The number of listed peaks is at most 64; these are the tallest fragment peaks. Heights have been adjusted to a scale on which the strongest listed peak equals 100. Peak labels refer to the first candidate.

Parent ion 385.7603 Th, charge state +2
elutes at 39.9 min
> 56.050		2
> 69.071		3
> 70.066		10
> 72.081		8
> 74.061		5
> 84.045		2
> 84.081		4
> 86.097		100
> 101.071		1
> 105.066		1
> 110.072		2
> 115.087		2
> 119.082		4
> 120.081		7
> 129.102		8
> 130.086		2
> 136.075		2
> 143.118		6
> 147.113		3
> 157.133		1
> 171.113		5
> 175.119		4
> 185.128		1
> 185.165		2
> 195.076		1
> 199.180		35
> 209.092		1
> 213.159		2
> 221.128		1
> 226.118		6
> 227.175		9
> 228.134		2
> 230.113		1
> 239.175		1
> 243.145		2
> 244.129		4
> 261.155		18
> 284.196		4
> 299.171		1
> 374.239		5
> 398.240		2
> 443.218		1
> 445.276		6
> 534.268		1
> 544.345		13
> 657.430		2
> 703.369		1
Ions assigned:
- y1, 147.113
- y2, 261.155
- y3, 374.239
- y4, 445.276
- y5, 544.345
- y6, 657.430
- b2, 227.175
- y1-H2O, 129.102
- y1-NH3, 130.086
- y2-H2O, 243.145
- y2-NH3, 244.129
- a2, 199.180
- int. VA-CO, 143.118
- int. AI-CO, 157.133
- int. VA, 171.113
- int. AI, 185.128
- int. IV-CO, 185.165
- int. IV, 213.159
- int. IN, 228.134
- int. IVA, 284.196
- int. AIN, 299.171
- int. VAIN, 398.240
- imm. V, 72.081
- imm. K-NH3, 84.081
- imm. L/I, 86.097
Match: IIVAINK (secure, 99%)
Mods: none
Elemental formula: C36H67N9O9
Theoretical neutral mass: 769.5062 Da
Mass error: -0.2 ppm
Cleavages seen: 6 of 6
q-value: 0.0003
Protein's organism: Dicentrarchus labrax

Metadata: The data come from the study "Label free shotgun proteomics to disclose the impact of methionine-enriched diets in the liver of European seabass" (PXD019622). Biological source: Dicentrarchus labrax. Recorded for this sample: material: liver; time: 85 days of feeding. The peptides come from proteins digested with trypsin. Note that the instrument was Q Exactive.